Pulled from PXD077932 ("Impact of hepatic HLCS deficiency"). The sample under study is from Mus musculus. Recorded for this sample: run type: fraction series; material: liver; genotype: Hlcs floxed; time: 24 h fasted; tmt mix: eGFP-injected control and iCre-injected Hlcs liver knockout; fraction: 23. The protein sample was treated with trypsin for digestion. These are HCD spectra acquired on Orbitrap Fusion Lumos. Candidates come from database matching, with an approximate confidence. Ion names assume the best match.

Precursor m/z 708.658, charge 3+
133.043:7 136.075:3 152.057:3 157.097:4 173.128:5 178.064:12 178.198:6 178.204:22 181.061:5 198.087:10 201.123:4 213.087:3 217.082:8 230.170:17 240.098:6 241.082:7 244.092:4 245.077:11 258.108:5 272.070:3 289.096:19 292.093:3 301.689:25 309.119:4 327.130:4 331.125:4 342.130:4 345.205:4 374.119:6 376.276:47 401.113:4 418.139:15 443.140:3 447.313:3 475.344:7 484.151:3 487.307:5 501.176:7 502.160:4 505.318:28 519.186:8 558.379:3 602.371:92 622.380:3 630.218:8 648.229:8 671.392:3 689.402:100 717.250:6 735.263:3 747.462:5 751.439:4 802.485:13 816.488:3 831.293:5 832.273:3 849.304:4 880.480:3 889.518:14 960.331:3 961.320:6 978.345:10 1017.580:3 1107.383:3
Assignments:
| m/z | ion |
|---|---|
| 133.043 | a1 |
| 173.128 | int(SI-CO) |
| 201.123 | int(SI) |
| 217.082 | int(ES) |
| 230.170 | intact tag |
| 240.098 | int(QE-H2O) |
| 244.092 | int(NE) |
| 258.108 | int(QE) |
| 272.070 | b2-NH3 |
| 289.096 | b2 |
| 301.689 | y3++ |
| 331.125 | int(ESN) |
| 345.205 | y4++ |
| 376.276 | y1 |
| 401.113 | b3-NH3 |
| 418.139 | b3 |
| 487.307 | y2-H2O |
| 501.176 | b4-H2O |
| 502.160 | b4-NH3 |
| 505.318 | y2 |
| 519.186 | b4 |
| 602.371 | y3 |
| 630.218 | b5-H2O |
| 648.229 | b5 |
| 671.392 | y4-H2O |
| 689.402 | y4 |
| 717.250 | b6-H2O |
| 735.263 | b6 |
| 802.485 | y5 |
| 831.293 | b7-H2O |
| 832.273 | b7-NH3 |
| 849.304 | b7 |
| 889.518 | y6 |
| 960.331 | b8-H2O |
| 961.320 | b8-NH3 |
| 978.345 | b8 |
| 1017.580 | y7 |
| 1107.383 | b9 |
Peptide call: C[+57.0215]QETESNEEQSISPEK[+229.1629]
Posterior probability: 99%
Alternatives: none
Modified residues: carbamidomethylation on C1 and a TMT 6/10/11-plex tag on K16
Theoretical neutral mass: 2122.9527 Da
Intensity explained: 78%
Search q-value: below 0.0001
Species: Mus musculus